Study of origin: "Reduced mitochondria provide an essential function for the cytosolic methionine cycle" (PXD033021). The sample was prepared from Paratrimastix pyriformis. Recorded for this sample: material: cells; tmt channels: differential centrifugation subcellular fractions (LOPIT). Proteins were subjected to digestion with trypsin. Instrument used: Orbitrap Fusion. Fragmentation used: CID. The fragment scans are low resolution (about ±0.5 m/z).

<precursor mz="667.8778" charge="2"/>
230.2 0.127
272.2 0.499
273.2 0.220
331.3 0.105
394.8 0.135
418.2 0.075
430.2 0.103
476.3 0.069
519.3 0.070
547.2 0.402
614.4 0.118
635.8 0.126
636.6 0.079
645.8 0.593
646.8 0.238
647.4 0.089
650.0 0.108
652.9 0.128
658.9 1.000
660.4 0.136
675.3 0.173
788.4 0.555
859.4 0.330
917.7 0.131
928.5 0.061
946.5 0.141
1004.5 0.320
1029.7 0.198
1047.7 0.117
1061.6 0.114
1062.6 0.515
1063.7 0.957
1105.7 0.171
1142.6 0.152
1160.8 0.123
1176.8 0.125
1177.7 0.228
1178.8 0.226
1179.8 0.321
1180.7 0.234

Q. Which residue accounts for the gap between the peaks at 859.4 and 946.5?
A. The spacing of 87.1 matches serine (S), whose residue mass is 87.0.

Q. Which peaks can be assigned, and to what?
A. 476.3 is y4 | 660.4 is y6 +LA | 788.4 is y7 +Q | 394.8 is y7^2+ | 1004.5 is y9 +SE | 331.3 is b1 +(tmt)-T | 418.2 is b2 +S | 675.3 is b4 +EQ | 859.4 is b6 +LA | 946.5 is b7 +S | 928.5 is b7-18 | 1142.6 is b9-18 | 519.3 is a3 | 647.4 is a4 | 547.2 is y5 or b3 | 658.9 is prec-18^2+

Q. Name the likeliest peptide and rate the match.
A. (tmt)-TSEQLASTLR - 99%